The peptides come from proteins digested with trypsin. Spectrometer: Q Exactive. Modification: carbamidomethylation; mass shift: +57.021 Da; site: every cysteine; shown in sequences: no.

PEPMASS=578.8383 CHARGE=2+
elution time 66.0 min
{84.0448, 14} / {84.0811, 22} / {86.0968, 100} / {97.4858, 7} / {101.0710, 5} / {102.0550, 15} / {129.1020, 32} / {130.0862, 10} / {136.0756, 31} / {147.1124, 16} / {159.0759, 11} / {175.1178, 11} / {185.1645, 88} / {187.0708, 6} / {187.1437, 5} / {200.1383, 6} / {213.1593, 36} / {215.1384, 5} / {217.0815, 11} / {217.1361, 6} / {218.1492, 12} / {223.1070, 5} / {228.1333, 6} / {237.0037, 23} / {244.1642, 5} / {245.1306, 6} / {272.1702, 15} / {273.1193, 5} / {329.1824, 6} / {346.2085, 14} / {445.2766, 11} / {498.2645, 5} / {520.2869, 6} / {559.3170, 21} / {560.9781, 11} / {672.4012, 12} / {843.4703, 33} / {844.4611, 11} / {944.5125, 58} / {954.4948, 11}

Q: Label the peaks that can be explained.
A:
  147.1124 y1
  218.1492 y2
  346.2085 y3
  445.2766 y4
  559.3170 y5
  672.4012 y6
  843.4703 y8
  944.5125 y9
  213.1593 b2
  129.1020 y1-H2O
  130.0862 y1-NH3
  200.1383 y2-H2O
  329.1824 y3-NH3
  185.1645 a2
  159.0759 int(TG)
  187.1437 int(LT-CO)
  215.1384 int(LT)
  228.1333 int(NL)
  273.1193 int(TGN)
  84.0448 imm. Q-NH3
  84.0811 imm. K-NH3
  86.0968 imm. L/I
  101.0710 imm. Q

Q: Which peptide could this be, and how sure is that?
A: VLTGNLNVQAK (confident, 99%)